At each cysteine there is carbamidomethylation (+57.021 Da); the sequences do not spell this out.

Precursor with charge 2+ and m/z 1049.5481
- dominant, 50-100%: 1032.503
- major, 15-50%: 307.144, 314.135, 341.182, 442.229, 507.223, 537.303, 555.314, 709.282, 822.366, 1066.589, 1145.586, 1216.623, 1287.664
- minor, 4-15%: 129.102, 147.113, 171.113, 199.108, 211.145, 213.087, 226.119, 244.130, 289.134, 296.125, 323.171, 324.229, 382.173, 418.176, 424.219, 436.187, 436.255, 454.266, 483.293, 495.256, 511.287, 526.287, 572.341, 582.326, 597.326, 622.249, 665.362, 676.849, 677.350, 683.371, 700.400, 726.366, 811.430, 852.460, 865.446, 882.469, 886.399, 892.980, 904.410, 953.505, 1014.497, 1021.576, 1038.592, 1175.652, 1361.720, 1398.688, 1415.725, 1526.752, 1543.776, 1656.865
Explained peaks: 129.102: y1-18, 147.113: y1, 171.113: a2, 199.108: b2, 211.145: internal-LP, 213.087: internal-PD, 244.130: internal-DK, 289.134: y2-18, 296.125: b3-18, 307.144: y2, 314.135: b3, 324.229: internal-LPL, 341.182: internal-PDK, 418.176: y3-18, 424.219: b4-18, 436.187: y3, 442.229: b4, 454.266: internal-PDKL, 507.223: y4, 526.287: internal-PLLSN(+0.98), 537.303: b5-18, 555.314: b5, 582.326: b11(2+), 597.326: internal-PLLSN(+0.98)A, 622.249: y5, 665.362: b6-18, 683.371: b6, 709.282: y6, 811.430: b7, 822.366: y7, 865.446: b8-17, 882.469: b8, 892.980: y16(2+), 953.505: b9, 1014.497: y9-18, 1032.503: y9, 1038.592: a10, 1066.589: b10, 1145.586: y10, 1216.623: y11, 1287.664: y12, 1398.688: y13-17, 1415.725: y13, 1526.752: y14-17, 1543.776: y14, 1656.865: y15
Best hit: TPDKLQQAALPLLSN(+0.98)AECK
Assignment confidence: 0.99
PTMs: deamidation on N15
Formula: C90H152N24O31S
Calculated monoisotopic mass: 2097.0776 Da
Explained intensity: 87%
Backbone bonds with an ion: 17 of 18
Measured neutral mass: 2097.082 Da

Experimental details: In terms of species, the sample is from Homo sapiens. Experimental condition: clinical group: histologically normal; time: adult; material: pancreas; extract: basic reversed-phase peptide fractionation; method: basic reversed-phase fractionation, LTQ Orbitrap Elite; fraction: 15. Protease for the digest: trypsin. The fragments were produced by HCD.